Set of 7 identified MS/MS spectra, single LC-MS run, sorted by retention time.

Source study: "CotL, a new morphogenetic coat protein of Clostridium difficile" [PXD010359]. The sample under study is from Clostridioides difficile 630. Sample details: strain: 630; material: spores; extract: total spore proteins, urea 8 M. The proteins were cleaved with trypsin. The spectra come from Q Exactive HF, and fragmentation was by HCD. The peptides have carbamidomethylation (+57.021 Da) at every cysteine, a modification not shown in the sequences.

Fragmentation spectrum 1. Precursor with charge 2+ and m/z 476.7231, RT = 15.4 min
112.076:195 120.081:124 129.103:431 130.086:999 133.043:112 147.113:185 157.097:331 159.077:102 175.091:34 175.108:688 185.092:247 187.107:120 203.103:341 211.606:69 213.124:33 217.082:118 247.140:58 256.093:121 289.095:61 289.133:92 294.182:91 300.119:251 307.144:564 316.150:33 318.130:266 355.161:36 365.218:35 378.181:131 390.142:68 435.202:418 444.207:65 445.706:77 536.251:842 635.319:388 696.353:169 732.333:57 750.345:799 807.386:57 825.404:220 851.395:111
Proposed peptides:
1. TTDVTGACK (99%)
Share of listed intensity explained: 80% | Precursor neutral mass: 951.432 Da | Order not shown by the fragments: none
Annotated peaks: 130.086 y(1)-NH3; 536.251 y(5); 750.345 y(7); 175.108 a(2); 307.144 y(2); 129.103 y(1)-H2O; 435.202 y(4); 635.319 y(6); 203.103 b(2); 318.130 b(3); 300.119 b(3)-H2O; 185.092 b(2)-H2O; 147.113 y(1); 378.181 y(3); 217.082 int. TD; 133.043 imm. C(cam); 851.395 y(8); 159.077 int. TG; 289.133 y(2)-H2O; 390.142 int. TGAC; 289.095 int. GAC; 732.333 y(7)-H2O; 316.150 int. TDV
Apparently also in the isolation window: KETTEAFK [z=2] - 294.182 y(2); 365.218 y(3); 696.353 y(6); 807.386 b(7); 825.404 y(7)

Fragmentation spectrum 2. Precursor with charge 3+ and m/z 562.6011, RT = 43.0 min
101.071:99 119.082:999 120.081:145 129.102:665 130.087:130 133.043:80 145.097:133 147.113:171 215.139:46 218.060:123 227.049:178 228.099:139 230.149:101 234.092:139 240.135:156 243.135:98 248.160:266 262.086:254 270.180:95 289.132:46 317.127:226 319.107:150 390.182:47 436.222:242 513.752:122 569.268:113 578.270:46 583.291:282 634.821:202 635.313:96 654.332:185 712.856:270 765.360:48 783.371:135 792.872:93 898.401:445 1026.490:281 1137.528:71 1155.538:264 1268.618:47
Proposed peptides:
1. TCGVIEKDEAFGMTK (99%)
Share of listed intensity explained: 75% | Precursor neutral mass: 1684.781 Da | Order not shown by the fragments: G12-M13
Annotated peaks: 129.102 y(1)-H2O; 898.401 y(8); 583.291 y(5); 1026.490 y(9); 712.856 y(13)(2+); 248.160 y(2); 1155.538 y(10); 262.086 b(2); 436.222 y(4); 317.127 int. CGV; 634.821 y(11)(2+); 654.332 y(6); 147.113 y(1); 319.107 b(3); 120.081 imm. F; 234.092 a(2); 783.371 y(7); 130.087 y(1)-NH3; 218.060 int. CG; 513.752 y(9)(2+); 569.268 y(10)-H2O(2+); 230.149 y(2)-H2O; 243.135 int. IE; 270.180 int. GVI; 792.872 y(14)(2+); 133.043 imm. C(cam); 1137.528 y(10)-H2O; 765.360 y(7)-H2O; 1268.618 y(11); 215.139 int. IE-CO; 578.270 y(10)(2+)

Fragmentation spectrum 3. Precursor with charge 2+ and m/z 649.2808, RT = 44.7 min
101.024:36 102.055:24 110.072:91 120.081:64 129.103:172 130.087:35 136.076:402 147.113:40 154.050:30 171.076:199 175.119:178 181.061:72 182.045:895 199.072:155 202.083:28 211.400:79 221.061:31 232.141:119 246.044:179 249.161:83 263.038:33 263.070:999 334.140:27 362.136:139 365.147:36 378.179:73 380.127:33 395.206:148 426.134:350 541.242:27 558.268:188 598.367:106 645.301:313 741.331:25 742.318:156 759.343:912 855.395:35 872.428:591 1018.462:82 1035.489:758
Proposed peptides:
1. DM(ox)YLNSYYGR (99%)
Share of listed intensity explained: 72% | Precursor neutral mass: 1296.547 Da | Order not shown by the fragments: D1-M2
Annotated peaks: 263.070 b(2); 759.343 y(6); 1035.489 y(8); 872.428 y(7); 136.076 imm. Y; 426.134 b(3); 645.301 y(5); 558.268 y(4); 175.119 y(1); 742.318 y(6)-NH3; 199.072 b(2)-CH4SO; 395.206 y(3); 362.136 b(3)-CH4SO; 232.141 y(2); 1018.462 y(8)-NH3; 378.179 y(3)-NH3; 365.147 int. NSY; 855.395 y(7)-NH3; 202.083 int. NS; 541.242 y(4)-NH3; 741.331 y(6)-H2O

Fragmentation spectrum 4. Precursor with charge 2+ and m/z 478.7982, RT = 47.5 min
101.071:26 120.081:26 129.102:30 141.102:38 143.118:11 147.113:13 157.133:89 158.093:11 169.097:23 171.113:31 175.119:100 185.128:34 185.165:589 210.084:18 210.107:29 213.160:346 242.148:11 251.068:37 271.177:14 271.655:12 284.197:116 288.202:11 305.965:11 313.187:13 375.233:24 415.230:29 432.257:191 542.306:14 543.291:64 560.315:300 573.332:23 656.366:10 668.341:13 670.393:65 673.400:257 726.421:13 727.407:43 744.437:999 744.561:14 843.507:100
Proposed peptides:
1. LVALQGSIR (99%)
Share of listed intensity explained: 91% | Precursor neutral mass: 955.582 Da | Order not shown by the fragments: none
Annotated peaks: 744.437 y(7); 185.165 a(2); 213.160 b(2); 560.315 y(5); 673.400 y(6); 432.257 y(4); 284.197 b(3); 175.119 y(1); 843.507 y(8); 157.133 int. AL-CO; 543.291 y(5)-NH3; 727.407 y(7)-NH3; 185.128 int. AL; 171.113 int. VA; 415.230 y(4)-NH3; 101.071 imm. Q; 375.233 y(3); 271.177 y(2)-NH3; 542.306 y(5)-H2O; 313.187 int. ALQ; 726.421 y(7)-H2O; 271.655 y(5)-H2O(2+); 158.093 y(1)-NH3; 143.118 int. VA-CO; 288.202 y(2); 242.148 int. LQ

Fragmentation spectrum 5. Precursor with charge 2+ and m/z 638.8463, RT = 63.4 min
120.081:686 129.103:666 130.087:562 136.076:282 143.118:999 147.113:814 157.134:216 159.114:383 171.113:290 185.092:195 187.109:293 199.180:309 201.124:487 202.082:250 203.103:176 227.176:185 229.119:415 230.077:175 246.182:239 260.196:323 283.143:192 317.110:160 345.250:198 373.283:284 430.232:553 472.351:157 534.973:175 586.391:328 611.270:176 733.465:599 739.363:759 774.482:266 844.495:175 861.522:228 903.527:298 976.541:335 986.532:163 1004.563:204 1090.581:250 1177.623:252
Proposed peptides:
1. VSNDQFNVLIK (99%)
Share of listed intensity explained: 56% | Precursor neutral mass: 1275.678 Da | Order not shown by the fragments: none
Annotated peaks: 147.113 y(1); 120.081 imm. F; 129.103 y(1)-H2O; 733.465 y(6); 130.087 y(1)-NH3; 159.114 a(2); 976.541 y(8); 586.391 y(5); 260.196 y(2); 199.180 int. LI-CO; 187.109 b(2); 373.283 y(3); 1177.623 y(10); 202.082 int. SN; 1090.581 y(9); 861.522 y(7); 283.143 b(3)-H2O; 227.176 int. LI; 230.077 int. ND; 844.495 y(7)-NH3; 317.110 int. SND; 472.351 y(4)

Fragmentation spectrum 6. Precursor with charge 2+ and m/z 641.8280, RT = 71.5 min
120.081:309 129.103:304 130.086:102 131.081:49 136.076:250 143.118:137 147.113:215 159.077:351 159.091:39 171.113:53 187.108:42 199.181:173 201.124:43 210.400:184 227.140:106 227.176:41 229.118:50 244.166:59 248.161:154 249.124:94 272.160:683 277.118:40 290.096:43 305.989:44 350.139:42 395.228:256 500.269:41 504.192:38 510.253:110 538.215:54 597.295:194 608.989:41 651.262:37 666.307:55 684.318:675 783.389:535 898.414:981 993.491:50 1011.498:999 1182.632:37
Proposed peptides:
1. TGILDVSSDFTK (99%)
Share of listed intensity explained: 88% | Precursor neutral mass: 1281.641 Da | Order not shown by the fragments: T1-G2
Annotated peaks: 1011.498 y(9); 898.414 y(8); 272.160 b(3); 684.318 y(6); 783.389 y(7); 159.077 b(2); 120.081 imm. F; 129.103 y(1)-H2O; 395.228 y(3); 147.113 y(1); 597.295 y(5); 199.181 int. IL-CO; 248.161 y(2); 143.118 int. GI-CO; 510.253 y(4); 130.086 y(1)-NH3; 249.124 int. FT; 244.166 a(3); 666.307 y(6)-H2O; 171.113 int. GI; 993.491 y(9)-H2O; 229.118 int. LD; 131.081 a(2); 290.096 int. SSD; 201.124 int. LD-CO; 187.108 int. VS; 227.176 int. IL; 500.269 b(5)

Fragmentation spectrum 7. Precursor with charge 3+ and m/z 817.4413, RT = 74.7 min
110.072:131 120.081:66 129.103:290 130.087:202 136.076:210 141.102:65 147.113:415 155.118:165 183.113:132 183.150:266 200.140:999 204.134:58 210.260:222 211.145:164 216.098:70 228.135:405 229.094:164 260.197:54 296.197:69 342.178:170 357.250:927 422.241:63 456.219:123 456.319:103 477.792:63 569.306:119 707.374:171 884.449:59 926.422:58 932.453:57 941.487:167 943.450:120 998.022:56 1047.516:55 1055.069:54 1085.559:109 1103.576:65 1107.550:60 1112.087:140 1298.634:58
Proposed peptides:
1. NINNLNINKDEVDHTFLVPIK (90%)
Share of listed intensity explained: 72% | Precursor neutral mass: 2449.302 Da | Order not shown by the fragments: N1-I2, N6-D13, H14-L17
Annotated peaks: 200.140 a(2); 357.250 y(3); 147.113 y(1); 228.135 b(2); 129.103 y(1)-H2O; 183.150 int. PI-CO; 130.087 y(1)-NH3; 342.178 b(3); 229.094 int. NN; 211.145 int. PI; 1112.087 y(19)(2+); 110.072 imm. H; 456.219 b(4); 569.306 b(5); 456.319 y(4); 120.081 imm. F; 1103.576 y(19)-NH3(2+); 477.792 y(8)(2+); 932.453 b(16)-H2O(2+); 1055.069 y(18)(2+); 260.197 y(2)